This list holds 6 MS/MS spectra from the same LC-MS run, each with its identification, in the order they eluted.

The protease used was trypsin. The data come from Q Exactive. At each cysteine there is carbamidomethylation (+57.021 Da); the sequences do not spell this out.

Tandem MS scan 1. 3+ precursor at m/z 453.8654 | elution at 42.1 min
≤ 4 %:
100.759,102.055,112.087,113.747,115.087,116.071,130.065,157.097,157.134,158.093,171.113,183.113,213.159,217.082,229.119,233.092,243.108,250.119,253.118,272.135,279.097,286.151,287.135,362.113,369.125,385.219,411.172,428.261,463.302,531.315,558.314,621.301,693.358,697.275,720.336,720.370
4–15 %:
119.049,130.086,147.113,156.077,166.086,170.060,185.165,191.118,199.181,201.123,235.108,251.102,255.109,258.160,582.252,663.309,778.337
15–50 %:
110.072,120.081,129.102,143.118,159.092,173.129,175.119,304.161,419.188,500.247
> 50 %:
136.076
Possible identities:
1) DRLDYDYDER (confidence 99%)
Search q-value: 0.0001
Peak labels: 175.119 y1; 304.161 y2; 419.188 y3; 582.252 y4; 697.275 y5; 272.135 b2; 385.219 b3; 500.247 b4; 663.309 b5; 778.337 b6; 158.093 y1-NH3; 286.151 y2-H2O; 287.135 y2-NH3; 255.109 b2-NH3; 201.123 internal LD-CO; 229.119 internal LD; 251.102 internal DY-CO; 279.097 internal DY; 102.055 immonium E; 112.087 immonium R-NH3; 136.076 immonium Y

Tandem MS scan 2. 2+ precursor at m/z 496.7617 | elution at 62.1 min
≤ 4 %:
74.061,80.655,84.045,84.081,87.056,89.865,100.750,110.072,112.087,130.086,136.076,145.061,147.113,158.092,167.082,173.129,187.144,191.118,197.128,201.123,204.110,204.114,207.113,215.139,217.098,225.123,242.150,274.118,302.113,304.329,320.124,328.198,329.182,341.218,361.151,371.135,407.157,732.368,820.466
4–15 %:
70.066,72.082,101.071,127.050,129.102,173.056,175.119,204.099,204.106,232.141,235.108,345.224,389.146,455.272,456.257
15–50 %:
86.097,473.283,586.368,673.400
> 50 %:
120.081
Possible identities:
1) GDFSIQIGR (confidence 99%)
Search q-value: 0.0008
Peak labels: 175.119 y1; 232.141 y2; 345.224 y3; 473.283 y4; 586.368 y5; 673.400 y6; 820.466 y7; 173.056 b2; 320.124 b3; 407.157 b4; 158.092 y1-NH3; 328.198 y3-NH3; 455.272 y4-H2O; 456.257 y4-NH3; 302.113 b3-H2O; 389.146 b4-H2O; 145.061 a2; 173.129 internal SI-CO; 201.123 internal SI; 207.113 internal FS-CO; 217.098 internal FS-H2O; 235.108 internal FS; 242.150 internal IQ; 329.182 internal SIQ; 84.045 immonium Q-NH3; 86.097 immonium L/I; 101.071 immonium Q; 112.087 immonium R-NH3; 120.081 immonium F

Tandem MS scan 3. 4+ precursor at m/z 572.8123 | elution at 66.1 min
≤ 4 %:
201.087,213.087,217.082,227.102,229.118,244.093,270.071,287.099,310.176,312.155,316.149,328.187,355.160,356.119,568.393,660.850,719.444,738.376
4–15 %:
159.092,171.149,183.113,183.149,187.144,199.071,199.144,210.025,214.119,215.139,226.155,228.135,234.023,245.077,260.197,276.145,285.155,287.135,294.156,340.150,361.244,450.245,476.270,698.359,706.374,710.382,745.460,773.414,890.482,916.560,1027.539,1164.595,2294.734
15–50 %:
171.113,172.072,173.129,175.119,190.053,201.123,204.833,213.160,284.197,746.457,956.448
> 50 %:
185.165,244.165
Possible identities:
1) LVAVNGDSIVGVHHSDIVDTIK (confidence 90%)
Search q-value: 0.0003
Peak labels: 260.197 y2; 361.244 y3; 476.270 y4; 890.482 y8; 1027.539 y9; 1164.595 y10; 660.850 y12 2+; 710.382 y13 2+; 213.160 b2; 284.197 b3; 738.376 b8-H2O; 185.165 a2; 285.155 internal AVN; 287.099 internal NGD; 294.156 internal GVH; 316.149 internal DSI; 328.187 internal DIV

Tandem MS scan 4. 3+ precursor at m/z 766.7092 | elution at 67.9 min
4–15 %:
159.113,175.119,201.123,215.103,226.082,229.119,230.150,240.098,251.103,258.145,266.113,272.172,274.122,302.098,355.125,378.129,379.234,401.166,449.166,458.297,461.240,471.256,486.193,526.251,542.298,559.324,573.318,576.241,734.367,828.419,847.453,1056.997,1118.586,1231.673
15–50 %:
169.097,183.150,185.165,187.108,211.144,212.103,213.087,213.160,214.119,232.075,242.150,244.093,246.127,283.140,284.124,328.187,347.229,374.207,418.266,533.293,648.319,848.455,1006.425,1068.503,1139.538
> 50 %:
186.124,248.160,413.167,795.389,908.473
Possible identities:
1) GKPIYSVNEGNACLFDDAVTK (confidence 99%)
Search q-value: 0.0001
Peak labels: 248.160 y2; 347.229 y3; 418.266 y4; 533.293 y5; 648.319 y6; 795.389 y7; 908.473 y8; 1068.503 y9; 1139.538 y10; 1056.997 y19 2+; 186.124 b2; 559.324 b5; 230.150 y2-H2O; 201.123 y4-NH3 2+; 258.145 y5-H2O 2+; 169.097 b2-NH3; 379.234 b4-NH3; 542.298 b5-NH3; 159.113 internal SV-CO; 183.150 internal PI-CO; 187.108 internal SV; 211.144 internal PI; 214.119 internal VN; 226.082 internal NE-H2O; 232.075 internal AC; 244.093 internal NE; 246.127 internal CL-CO; 251.103 internal YS; 274.122 internal CL; 302.098 internal DDA; 374.207 internal PIY; 378.129 internal FDD; 401.166 internal DDAV; 449.166 internal FDDA; 461.240 internal PIYS

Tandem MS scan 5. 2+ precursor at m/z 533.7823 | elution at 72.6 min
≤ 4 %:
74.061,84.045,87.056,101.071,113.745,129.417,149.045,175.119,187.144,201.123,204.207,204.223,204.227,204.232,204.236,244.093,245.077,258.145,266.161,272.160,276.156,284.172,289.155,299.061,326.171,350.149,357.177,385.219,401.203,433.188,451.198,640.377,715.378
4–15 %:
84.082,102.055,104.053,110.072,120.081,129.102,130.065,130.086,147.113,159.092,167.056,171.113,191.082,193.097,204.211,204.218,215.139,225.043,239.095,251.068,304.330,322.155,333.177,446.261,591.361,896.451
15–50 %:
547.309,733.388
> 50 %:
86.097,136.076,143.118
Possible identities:
1) GLYWTLGEK (confidence 99%)
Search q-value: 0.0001
Peak labels: 147.113 y1; 276.156 y2; 333.177 y3; 446.261 y4; 547.309 y5; 733.388 y6; 896.451 y7; 171.113 b2; 129.102 y1-H2O; 130.086 y1-NH3; 258.145 y2-H2O; 715.378 y6-H2O; 143.118 a2; 187.144 internal TL-CO; 215.139 internal TL; 272.160 internal TLG; 322.155 internal YW-CO; 350.149 internal YW; 401.203 internal TLGE; 433.188 internal YWT-H2O; 451.198 internal YWT; 74.061 immonium T; 84.045 immonium E-H2O; 84.082 immonium K-NH3; 86.097 immonium L/I; 102.055 immonium E; 136.076 immonium Y; 159.092 immonium W

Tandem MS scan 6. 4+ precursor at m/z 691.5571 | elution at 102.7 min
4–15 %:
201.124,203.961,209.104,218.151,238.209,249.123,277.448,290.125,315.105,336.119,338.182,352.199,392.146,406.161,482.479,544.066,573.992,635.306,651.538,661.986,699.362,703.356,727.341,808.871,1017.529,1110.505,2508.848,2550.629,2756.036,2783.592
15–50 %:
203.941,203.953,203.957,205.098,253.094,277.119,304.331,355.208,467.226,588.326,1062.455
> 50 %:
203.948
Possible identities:
1) TIHDPYYGDISDFEEMFDHIYR (confidence 90%)
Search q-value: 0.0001
Peak labels: 338.182 y2; 588.326 y4; 703.356 y5; 1110.505 y8; 352.199 b3; 467.226 b4; 727.341 b6; 1062.455 b9